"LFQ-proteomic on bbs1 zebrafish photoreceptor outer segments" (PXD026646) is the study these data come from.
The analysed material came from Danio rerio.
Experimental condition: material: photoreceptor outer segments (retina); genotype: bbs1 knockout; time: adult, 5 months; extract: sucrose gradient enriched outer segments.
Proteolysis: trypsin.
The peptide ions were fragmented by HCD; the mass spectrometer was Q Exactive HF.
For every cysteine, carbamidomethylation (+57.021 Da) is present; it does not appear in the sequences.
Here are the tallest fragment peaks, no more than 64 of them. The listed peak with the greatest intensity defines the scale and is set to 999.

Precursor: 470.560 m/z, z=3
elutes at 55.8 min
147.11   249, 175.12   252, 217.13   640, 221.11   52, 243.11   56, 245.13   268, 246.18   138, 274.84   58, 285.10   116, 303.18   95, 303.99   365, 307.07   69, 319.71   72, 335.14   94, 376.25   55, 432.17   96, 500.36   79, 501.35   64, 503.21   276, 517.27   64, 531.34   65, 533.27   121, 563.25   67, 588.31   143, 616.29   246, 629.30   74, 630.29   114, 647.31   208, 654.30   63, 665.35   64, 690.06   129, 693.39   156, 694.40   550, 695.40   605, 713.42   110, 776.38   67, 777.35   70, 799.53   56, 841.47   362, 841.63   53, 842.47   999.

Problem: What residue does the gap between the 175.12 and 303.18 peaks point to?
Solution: Measured gap 128.06 versus residue mass 128.06: a match to glutamine (Q).

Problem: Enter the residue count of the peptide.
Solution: It has 11 residues.

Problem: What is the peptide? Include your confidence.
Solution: HM(+15.99)FAIFNTEQR, probability 99%

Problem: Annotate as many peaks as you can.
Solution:
  503.21 b4
  175.12 y1
  616.29 b5
  647.31 y5
  533.27 y4
  285.10 b2
  630.29 y5-NH3
  432.17 b3
  303.18 y2
  629.30 y5-H2O
  777.35 y6-NH3
  776.38 y6-H2O

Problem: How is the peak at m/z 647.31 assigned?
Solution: At m/z 647.31 the ion is y5, which denotes the last 5 residues (NTEQR), charge 1+.

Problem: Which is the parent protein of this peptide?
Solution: Dynamin-2 isoform X1 (dnm3b, A0AC58H7K5), residues 583 to 593.